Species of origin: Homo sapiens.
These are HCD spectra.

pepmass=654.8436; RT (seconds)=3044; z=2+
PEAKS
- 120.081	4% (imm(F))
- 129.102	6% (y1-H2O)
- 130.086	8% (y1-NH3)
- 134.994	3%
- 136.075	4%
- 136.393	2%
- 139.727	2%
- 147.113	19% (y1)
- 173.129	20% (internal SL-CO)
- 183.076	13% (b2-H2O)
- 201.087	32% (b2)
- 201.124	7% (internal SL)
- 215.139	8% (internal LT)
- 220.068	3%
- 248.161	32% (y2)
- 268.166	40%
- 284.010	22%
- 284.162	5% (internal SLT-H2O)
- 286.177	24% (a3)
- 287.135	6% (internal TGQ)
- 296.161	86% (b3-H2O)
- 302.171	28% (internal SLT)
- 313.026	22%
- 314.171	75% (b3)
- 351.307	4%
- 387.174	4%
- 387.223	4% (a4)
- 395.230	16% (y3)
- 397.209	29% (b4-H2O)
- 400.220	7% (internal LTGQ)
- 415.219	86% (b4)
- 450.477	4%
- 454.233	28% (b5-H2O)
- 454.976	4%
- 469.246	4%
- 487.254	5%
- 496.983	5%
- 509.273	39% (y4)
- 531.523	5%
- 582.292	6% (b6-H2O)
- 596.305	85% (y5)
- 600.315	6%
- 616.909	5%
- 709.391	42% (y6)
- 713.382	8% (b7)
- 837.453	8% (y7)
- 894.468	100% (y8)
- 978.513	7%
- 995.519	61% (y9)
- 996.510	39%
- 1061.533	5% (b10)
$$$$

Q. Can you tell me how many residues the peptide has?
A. Residues: 12.

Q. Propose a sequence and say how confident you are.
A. (+42.01)-ASLTGQISNFTK
Posterior probability: 0.99
Other possibilities: none in contention

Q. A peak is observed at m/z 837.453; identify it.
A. Ion y7 is the peak at m/z 837.453: the last 7 residues (QISNFTK), charge 1+.

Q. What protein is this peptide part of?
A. Thyroid receptor-interacting protein 11 (TRIP11, Q15643), residues 24 to 35.

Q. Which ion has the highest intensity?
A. Assignment for m/z 894.468: y8, i.e. the last 8 residues (GQISNFTK), charge 1+.